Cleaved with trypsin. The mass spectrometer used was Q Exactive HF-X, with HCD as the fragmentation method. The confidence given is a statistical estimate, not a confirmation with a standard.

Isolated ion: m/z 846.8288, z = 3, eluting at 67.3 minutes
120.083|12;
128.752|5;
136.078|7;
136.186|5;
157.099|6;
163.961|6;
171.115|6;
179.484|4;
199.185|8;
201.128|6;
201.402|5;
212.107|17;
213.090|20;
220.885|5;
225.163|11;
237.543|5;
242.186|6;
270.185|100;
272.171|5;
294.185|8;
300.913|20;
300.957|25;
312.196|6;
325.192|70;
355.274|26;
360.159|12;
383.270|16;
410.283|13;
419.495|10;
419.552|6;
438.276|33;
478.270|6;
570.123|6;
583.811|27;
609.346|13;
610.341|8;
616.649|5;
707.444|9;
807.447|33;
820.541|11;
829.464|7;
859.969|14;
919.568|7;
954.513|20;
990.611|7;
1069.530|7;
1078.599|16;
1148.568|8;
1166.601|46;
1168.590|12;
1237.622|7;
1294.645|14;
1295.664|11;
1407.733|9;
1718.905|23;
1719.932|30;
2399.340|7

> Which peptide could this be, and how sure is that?
VGIIPNIIPLTLGAPDFPTPDHIK
Confidence: confident, 99%

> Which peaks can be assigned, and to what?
{"y5": 609.346, "y7": 807.447, "y8": 954.513, "y9": 1069.530, "y10": 1166.601, "y10^2": 583.811, "y11": 1237.622, "y12": 1294.645, "y13": 1407.733, "y16": 1718.905, "y16^2": 859.969, "y20^2": 1078.599, "b2": 157.099, "b3": 270.185, "b4": 383.270, "b7": 707.444, "b8": 820.541, "y10-H2O": 1148.568, "a3": 242.186, "a4": 355.274, "int GI": 171.115, "int PN": 212.107, "int PD": 213.090, "int PLT-H2O": 294.185, "int PLT": 312.196, "int IPN": 325.192, "int PDF": 360.159, "int IIPN": 438.276, "Imm-F": 120.083}

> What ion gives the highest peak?
m/z 270.185 = b3; the first 3 residues (VGI), charge 1+.

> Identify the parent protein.
Aminotransferase (dapX, A0A2X0QQA9, Brochothrix thermosphacta), residues 24 to 47; the same sequence is also encoded elsewhere (other genes: 1).

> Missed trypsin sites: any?
No missed sites.